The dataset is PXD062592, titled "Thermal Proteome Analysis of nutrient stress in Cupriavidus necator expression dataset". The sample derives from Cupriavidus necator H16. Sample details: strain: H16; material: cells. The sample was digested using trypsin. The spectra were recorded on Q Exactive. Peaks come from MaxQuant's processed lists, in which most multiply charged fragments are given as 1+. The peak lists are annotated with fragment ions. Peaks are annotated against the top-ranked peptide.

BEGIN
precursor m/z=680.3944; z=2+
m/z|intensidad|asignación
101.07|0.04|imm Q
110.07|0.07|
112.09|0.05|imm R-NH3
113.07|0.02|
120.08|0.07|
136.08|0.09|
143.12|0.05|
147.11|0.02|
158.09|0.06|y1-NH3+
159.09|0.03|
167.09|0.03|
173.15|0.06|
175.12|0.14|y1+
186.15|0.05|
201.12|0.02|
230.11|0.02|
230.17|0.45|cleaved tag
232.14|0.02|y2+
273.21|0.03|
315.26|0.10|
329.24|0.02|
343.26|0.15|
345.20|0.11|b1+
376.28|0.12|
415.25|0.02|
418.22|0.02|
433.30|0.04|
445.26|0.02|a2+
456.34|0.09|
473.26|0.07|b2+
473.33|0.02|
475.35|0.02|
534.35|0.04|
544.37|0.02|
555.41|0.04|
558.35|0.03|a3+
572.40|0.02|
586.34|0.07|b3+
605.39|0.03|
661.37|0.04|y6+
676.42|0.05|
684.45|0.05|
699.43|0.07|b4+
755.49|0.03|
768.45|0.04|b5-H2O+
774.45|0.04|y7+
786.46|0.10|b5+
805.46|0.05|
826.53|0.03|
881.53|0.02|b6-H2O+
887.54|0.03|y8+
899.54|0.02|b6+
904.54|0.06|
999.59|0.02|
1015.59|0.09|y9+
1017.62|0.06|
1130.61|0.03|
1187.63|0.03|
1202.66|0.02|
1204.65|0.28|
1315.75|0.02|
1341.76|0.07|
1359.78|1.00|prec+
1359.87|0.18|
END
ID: [TMT6plex]-DQLLSLTQGR
Match probability: 99%
Alternative assignments: none in contention
PTMs: a TMT 6/10/11-plex tag on the N-terminus
Chemical formula: C55[13C]4H103N16[15N]O19
Precursor error: +1.6 ppm
Intensity explained: 52%
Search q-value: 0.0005
Measured neutral mass: 1358.774 Da
Residues whose order the peaks leave open: T7-Q8